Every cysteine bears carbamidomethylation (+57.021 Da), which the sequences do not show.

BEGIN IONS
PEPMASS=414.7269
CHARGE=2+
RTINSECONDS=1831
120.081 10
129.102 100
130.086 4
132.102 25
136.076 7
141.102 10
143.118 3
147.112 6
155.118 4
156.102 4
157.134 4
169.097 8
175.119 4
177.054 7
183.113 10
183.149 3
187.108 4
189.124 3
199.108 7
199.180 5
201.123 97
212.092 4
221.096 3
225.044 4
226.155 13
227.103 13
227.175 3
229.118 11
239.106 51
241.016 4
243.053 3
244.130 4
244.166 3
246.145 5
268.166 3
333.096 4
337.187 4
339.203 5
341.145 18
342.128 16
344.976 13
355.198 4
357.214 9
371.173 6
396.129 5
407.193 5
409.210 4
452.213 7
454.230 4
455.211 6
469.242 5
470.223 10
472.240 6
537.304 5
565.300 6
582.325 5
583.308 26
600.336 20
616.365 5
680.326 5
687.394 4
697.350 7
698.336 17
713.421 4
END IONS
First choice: DLKPENI
Certainty: 30%
Not ruled out: DLKPENL [30%]; DIKPENL [30%]
The sequence fits with Ile and with Leu.
Precursor neutral mass: 827.439 Da
Fragment assignments for the first candidate:
- y1, 132.10
- y2, 246.15
- y4, 472.24
- y5, 600.34
- y6, 713.42
- b2, 229.12
- b3, 357.21
- b5, 583.31
- b6, 697.35
- y4-18, 454.23
- y4-17, 455.21
- y5-18, 582.33
- b3-18, 339.20
- b5-18, 565.30
- b6-17, 680.33
- a2, 201.12
- int. KPE-18, 337.19
- int. PEN, 341.15
- int. KPE, 355.20
- int. KPEN, 469.24

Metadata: Sample origin: Homo sapiens. Recorded for this sample: strain: SMS-CTR; material: rhabdomyosarcoma cell line; genotype: HRAS Q61K mutant; extract: multiplexed kinase inhibitor bead enrichment. Proteolytic enzyme: trypsin. The mass spectrometer used was Q Exactive HF, with HCD as the fragmentation method.